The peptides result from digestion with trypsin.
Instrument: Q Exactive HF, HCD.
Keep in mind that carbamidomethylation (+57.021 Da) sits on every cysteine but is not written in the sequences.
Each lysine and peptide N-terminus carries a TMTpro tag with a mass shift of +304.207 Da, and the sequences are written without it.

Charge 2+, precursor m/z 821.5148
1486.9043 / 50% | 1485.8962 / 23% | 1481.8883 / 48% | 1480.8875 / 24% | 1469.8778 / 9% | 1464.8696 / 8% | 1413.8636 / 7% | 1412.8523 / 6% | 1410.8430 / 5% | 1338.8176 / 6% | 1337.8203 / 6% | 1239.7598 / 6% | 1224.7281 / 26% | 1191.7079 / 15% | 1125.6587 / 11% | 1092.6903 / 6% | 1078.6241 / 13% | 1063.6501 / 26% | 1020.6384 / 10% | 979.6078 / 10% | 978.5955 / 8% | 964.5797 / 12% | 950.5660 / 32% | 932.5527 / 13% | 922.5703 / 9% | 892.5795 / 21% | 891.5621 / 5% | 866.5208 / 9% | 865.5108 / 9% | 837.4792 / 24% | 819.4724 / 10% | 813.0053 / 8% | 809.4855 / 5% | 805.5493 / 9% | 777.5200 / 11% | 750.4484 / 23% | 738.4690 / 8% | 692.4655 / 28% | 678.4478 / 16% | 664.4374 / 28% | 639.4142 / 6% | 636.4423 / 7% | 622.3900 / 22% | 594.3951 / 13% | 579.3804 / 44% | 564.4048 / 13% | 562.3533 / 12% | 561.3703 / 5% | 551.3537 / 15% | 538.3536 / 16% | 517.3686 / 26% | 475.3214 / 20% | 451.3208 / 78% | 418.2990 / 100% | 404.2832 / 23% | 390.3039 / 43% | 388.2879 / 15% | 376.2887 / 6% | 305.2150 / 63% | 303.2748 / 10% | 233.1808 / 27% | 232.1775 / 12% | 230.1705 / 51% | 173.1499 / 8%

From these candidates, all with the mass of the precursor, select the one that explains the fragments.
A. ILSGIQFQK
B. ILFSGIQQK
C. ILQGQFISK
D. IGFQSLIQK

IGFQSLIQK (D).

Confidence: 99%
Assignments:
* 305.2150 = cleaved tag
* 390.3039 = a1
* 418.2990 = b1
* 451.3208 = y1
* 475.3214 = b2
* 561.3703 = y2-H2O
* 562.3533 = y2-NH3
* 579.3804 = y2
* 594.3951 = a3
* 622.3900 = b3
* 692.4655 = y3
* 750.4484 = b4
* 805.5493 = y4
* 809.4855 = a5
* 813.0053 = p-NH3++
* 819.4724 = b5-H2O
* 837.4792 = b5
* 892.5795 = y5
* 922.5703 = a6
* 932.5527 = b6-H2O
* 950.5660 = b6
* 1020.6384 = y6
* 1063.6501 = b7
* 1191.7079 = b8
* 1224.7281 = y8
Probable co-eluting peptide: LVFSNVNLK (2+), giving b2 517.3686, y2 564.4048, b3 664.4374, y3 678.4478, y4 777.5200, b5 865.5108, y5 891.5621, b6 964.5797, y6 978.5955, b7 1078.6241, y7 1125.6587